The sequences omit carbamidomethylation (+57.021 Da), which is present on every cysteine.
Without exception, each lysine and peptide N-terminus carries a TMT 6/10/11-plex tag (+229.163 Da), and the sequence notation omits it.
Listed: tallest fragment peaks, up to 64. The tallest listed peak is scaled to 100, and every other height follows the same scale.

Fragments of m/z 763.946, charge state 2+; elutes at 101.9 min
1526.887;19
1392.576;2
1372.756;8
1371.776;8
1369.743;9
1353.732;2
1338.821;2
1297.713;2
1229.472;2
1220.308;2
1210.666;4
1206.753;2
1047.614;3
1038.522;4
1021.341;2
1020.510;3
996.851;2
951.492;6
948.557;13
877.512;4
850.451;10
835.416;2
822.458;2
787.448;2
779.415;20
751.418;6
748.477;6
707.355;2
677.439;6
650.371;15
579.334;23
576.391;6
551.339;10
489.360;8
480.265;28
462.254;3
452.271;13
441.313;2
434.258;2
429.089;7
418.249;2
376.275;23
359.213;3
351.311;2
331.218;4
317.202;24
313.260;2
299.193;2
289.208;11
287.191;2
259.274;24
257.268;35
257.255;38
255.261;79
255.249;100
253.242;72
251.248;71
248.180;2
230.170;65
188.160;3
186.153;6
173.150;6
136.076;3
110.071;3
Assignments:
m/z 136.076: Y immonium
m/z 230.170: tag ion
m/z 289.208: a1
m/z 317.202: b1
m/z 376.275: y1
m/z 452.271: a2
m/z 462.254: b2-H2O
m/z 480.265: b2
m/z 489.360: y2
m/z 551.339: a3
m/z 576.391: y3
m/z 579.334: b3
m/z 650.371: b4
m/z 677.439: y4
m/z 748.477: y5
m/z 751.418: a5
m/z 779.415: b5
m/z 822.458: a6
m/z 850.451: b6
m/z 877.512: y6
m/z 948.557: y7
m/z 951.492: b7
m/z 1020.510: b8-H2O
m/z 1038.522: b8
m/z 1526.887: precursor
Candidate: SYVAEATSLK
ID confidence: very strong, 99%
Other candidates: -
Mods: only the fixed ones
Elemental formula: C63[13C]8H117N13[15N]2O21
Theoretical neutral mass: 1525.8758 Da
Neutral mass: 1525.877 Da

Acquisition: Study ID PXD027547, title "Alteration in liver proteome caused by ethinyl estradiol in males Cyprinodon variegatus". The biological material was derived from Cyprinodon variegatus. The sample: run type: fraction series; material: liver; sex: male; TMT mix: 5 ethinyl estradiol 100 ng/L pools and 5 solvent control (DMSO) pools; time: 7 days exposure. The enzyme used for digestion was trypsin. Instrument used: LTQ Orbitrap Elite.